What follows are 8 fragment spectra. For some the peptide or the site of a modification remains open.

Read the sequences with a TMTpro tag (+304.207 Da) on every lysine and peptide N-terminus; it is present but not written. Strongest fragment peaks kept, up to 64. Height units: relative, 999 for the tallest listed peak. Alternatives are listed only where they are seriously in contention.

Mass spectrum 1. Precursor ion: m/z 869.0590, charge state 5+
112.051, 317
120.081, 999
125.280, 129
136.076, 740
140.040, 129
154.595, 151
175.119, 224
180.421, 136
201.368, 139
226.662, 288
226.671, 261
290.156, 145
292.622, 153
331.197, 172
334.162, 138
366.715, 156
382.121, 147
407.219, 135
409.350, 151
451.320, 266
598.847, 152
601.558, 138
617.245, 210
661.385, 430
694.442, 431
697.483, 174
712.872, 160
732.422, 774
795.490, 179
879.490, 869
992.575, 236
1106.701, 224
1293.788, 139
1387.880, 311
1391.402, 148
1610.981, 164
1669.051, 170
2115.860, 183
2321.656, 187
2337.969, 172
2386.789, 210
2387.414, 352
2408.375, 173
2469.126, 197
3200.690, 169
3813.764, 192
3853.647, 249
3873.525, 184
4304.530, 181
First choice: INEAFIEMATTEDAQAAVDYYTTTPALVFGKPVR
Certainty: 60%
Ion assignments: 175.119 = y1+; 1106.701 = y7+; 1387.880 = y10+; 694.442 = y10++; 795.490 = y12++; 661.385 = b3+; 732.422 = b4+; 879.490 = b5+; 992.575 = b6+; 120.081 = imm. F; 136.076 = imm. Y

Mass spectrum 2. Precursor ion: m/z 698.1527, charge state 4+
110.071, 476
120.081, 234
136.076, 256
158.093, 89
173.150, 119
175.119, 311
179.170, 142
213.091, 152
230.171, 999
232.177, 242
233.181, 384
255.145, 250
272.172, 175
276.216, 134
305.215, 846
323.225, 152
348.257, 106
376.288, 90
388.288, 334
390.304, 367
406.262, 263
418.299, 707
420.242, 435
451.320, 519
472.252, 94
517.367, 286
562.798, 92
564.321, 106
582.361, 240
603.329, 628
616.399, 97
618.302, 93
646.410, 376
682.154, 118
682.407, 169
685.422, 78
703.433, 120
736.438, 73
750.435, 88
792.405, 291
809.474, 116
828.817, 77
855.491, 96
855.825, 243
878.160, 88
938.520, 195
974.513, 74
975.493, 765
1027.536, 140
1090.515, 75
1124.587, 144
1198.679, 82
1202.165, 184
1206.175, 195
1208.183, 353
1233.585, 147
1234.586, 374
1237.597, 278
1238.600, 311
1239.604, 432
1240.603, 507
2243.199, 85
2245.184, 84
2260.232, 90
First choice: IVEYEKEM[Oxidation]EKMK
Certainty: 98%
Elemental formula: C100[13C]28H213N19[15N]8O35S2; Calculated monoisotopic mass: 2788.5861 Da; Bond coverage: 8 of 11; Order taken from the database: K6-E7, M8-K10
Ion assignments: 451.320 = y1+; 582.361 = y2+; 418.299 = b1+; 517.367 = b2+; 646.410 = b3+; 809.474 = b4+; 938.520 = b5+; 750.435 = b7++; 390.304 = a1+; 682.154 = prec-CH4SO++++; 136.076 = imm. Y; 305.215 = whole tag; 682.407 = prec-CH4SO++++ 13C

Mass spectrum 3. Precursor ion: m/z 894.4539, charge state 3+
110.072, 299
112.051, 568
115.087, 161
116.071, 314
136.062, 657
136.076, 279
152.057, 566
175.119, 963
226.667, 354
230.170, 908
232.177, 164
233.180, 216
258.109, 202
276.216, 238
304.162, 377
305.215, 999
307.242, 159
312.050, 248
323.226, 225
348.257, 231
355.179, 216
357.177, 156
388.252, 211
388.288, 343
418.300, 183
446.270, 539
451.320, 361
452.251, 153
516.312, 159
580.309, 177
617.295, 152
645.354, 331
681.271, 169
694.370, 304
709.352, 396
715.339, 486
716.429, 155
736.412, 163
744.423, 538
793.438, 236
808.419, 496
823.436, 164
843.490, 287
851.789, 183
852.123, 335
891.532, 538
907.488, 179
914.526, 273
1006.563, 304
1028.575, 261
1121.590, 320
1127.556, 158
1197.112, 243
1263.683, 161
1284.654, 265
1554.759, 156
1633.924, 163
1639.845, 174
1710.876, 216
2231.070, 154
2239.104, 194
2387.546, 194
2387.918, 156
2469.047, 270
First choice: M[Oxidation]QEVVANLQYDDGSGM[Oxidation]KR
Certainty: 90%
Elemental formula: C100[13C]14H187N27[15N]4O38S2; Calculated monoisotopic mass: 2680.3446 Da; Bond coverage: 6 of 17; Order taken from the database: A6-K17
Ion assignments: 175.119 = y1+; 452.251 = b1+; 580.309 = b2+; 709.352 = b3+; 808.419 = b4+; 907.488 = b5+; 891.532 = y6-CH4SO+; 1006.563 = y7-CH4SO+; 1121.590 = y8-CH4SO+; 1284.654 = y9-CH4SO+; 1639.845 = y12-CH4SO+; 1710.876 = y13-CH4SO+; 516.312 = b2-CH4SO+; 645.354 = b3-CH4SO+; 744.423 = b4-CH4SO+; 843.490 = b5-CH4SO+; 914.526 = b6-CH4SO+; 1028.575 = b7-CH4SO+; 136.076 = imm. Y; 305.215 = whole tag

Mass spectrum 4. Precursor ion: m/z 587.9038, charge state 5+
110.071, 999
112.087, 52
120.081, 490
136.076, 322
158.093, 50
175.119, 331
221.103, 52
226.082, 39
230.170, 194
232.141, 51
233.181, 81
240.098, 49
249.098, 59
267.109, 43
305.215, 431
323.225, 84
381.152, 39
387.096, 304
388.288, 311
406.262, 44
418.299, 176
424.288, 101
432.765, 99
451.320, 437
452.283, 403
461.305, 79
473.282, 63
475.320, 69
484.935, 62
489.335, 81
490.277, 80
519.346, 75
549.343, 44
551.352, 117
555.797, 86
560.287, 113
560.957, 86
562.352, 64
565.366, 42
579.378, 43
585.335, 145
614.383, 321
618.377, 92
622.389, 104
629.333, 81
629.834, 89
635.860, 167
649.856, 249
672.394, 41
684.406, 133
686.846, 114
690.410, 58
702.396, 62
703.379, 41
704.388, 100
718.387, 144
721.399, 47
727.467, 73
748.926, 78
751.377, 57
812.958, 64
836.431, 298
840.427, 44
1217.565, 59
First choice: FLGLYRDEHQDFMDEQKR
Certainty: 99%
Elemental formula: C118[13C]14H201N31[15N]4O38S; Calculated monoisotopic mass: 2934.4944 Da; Bond coverage: 12 of 17; Order taken from the database: L4-D7, E15-K17
Ion assignments: 175.119 = y1+; 432.765 = y4++; 490.277 = y5++; 555.797 = y6++; 629.333 = y7++; 686.846 = y8++; 452.283 = b1+; 565.366 = b2+; 622.389 = b3+; 585.335 = b7++; 649.856 = b8++; 718.387 = b9++; 560.287 = b11+++; 158.093 = y1-NH3+; 424.288 = a1+; 249.098 = int(EH-H2O); 267.109 = int(EH); 381.152 = int(HQD); 690.410 = int(EQK); 110.071 = imm. H; 112.087 = imm. R-NH3; 120.081 = imm. F; 136.076 = imm. Y; 305.215 = whole tag; 629.834 = y7++ 13C

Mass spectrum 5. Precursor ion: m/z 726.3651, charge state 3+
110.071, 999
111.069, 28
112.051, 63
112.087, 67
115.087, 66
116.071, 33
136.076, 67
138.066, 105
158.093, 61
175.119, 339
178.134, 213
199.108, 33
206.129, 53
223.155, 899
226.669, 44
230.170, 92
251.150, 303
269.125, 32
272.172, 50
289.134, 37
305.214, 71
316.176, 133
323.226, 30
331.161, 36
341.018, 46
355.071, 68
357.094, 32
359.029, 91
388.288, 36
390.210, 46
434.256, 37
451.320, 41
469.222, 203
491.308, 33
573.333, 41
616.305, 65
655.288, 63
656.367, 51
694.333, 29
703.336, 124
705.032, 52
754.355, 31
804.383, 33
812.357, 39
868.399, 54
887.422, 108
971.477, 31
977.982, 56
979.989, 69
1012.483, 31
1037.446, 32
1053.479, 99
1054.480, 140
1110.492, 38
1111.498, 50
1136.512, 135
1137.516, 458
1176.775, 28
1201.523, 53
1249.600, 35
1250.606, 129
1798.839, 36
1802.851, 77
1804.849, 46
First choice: ENKMDM[Oxidation]TSPEQSR
Certainty: 50%
Alternative assignments: ENKM[Oxidation]DMTSPEQSR (prob. 35%)
Ion assignments for the first candidate: 175.119 = y1+; 390.210 = y3+; 616.305 = y5+; 703.336 = y6+; 804.383 = y7+; 434.256 = b1+; 158.093 = y1-NH3+; 887.422 = y8-CH4SO+; 705.032 = prec-CH4SO+++; 112.087 = imm. R-NH3; 305.214 = whole tag

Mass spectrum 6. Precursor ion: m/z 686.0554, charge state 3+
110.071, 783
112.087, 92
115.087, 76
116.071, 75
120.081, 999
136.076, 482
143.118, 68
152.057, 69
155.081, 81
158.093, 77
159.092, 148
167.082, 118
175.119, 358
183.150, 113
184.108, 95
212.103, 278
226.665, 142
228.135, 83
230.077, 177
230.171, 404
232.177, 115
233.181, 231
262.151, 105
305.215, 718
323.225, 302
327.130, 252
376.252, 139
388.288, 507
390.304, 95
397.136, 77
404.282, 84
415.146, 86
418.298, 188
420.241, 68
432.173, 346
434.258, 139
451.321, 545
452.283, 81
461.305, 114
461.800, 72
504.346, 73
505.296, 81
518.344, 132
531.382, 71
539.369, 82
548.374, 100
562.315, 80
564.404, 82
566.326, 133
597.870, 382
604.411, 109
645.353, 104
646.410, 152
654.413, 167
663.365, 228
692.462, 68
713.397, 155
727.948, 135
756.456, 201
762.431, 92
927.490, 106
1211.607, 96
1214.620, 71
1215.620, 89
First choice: EAGTVKLFGLPNDS
Certainty: 99%
Elemental formula: C80[13C]14H152N18[15N]4O28; Calculated monoisotopic mass: 2055.1498 Da; Bond coverage: 10 of 13; Order taken from the database: P11-S14
Ion assignments: 432.173 = y4+; 434.258 = b1+; 505.296 = b2+; 562.315 = b3+; 663.365 = b4+; 762.431 = b5+; 597.870 = b6++; 654.413 = b7++; 727.948 = b8++; 756.456 = b9++; 415.146 = y4-NH3+; 645.353 = b4-H2O+; 327.130 = int(PND); 120.081 = imm. F; 305.215 = whole tag

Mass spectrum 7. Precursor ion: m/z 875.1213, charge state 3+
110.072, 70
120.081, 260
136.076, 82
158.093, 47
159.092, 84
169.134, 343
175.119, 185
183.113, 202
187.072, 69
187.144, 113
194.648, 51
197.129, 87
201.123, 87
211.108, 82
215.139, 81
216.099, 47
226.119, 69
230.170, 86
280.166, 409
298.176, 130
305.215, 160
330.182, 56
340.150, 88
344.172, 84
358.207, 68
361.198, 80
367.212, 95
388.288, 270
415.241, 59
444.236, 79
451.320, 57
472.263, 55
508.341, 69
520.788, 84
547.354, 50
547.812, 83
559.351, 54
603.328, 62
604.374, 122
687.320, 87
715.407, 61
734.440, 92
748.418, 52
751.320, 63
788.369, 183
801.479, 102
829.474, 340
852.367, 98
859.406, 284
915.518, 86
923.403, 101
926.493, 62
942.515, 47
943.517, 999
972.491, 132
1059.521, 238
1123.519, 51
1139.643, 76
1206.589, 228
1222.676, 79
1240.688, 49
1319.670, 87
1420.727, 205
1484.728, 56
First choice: VM[Oxidation]VM[Oxidation]RRHCHPPDLGGLEALR
Certainty: 60%
Ion assignments: 175.119 = y1+; 715.407 = y7+; 358.207 = y7++; 943.517 = y9+; 472.263 = y9++; 520.788 = y10++; 158.093 = y1-NH3+; 926.493 = y9-NH3+; 110.072 = imm. H; 305.215 = whole tag

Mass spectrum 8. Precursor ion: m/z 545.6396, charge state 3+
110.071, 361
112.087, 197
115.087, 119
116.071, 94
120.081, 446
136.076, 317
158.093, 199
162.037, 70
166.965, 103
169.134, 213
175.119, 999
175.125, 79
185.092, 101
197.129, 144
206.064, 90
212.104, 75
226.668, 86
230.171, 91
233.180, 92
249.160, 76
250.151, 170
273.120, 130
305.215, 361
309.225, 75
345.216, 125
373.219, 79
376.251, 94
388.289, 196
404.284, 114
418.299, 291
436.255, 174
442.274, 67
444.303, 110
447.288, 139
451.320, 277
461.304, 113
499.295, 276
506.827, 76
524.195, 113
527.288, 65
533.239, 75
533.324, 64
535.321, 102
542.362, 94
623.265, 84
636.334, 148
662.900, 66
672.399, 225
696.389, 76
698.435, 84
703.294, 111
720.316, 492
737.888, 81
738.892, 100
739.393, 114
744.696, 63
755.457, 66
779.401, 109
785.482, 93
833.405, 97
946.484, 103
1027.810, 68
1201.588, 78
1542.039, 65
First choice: IRDLLPVMCDR
Certainty: 98%
Elemental formula: C64[13C]7H124N18[15N]2O19S2; Calculated monoisotopic mass: 1633.8969 Da; Bond coverage: 7 of 10; Order taken from the database: R2-D3, M8-D10
Ion assignments: 175.119 = y1+; 524.195 = y4+; 623.265 = y5+; 720.316 = y6+; 833.405 = y7+; 946.484 = y8+; 418.299 = b1+; 345.216 = b3++; 506.827 = b6++; 158.093 = y1-NH3+; 273.120 = y2-NH3+; 703.294 = y6-NH3+; 672.399 = b3-NH3+; 785.482 = b4-NH3+; 112.087 = imm. R-NH3; 305.215 = whole tag

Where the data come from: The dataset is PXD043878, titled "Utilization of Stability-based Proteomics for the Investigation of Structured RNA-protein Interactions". The sample under study is from Homo sapiens. Recorded for this sample: strain: LNCaP; material: nuclear lysate. Protease for the digest: trypsin. Mass spectrometer: Orbitrap Exploris 480. Fragmentation method: HCD.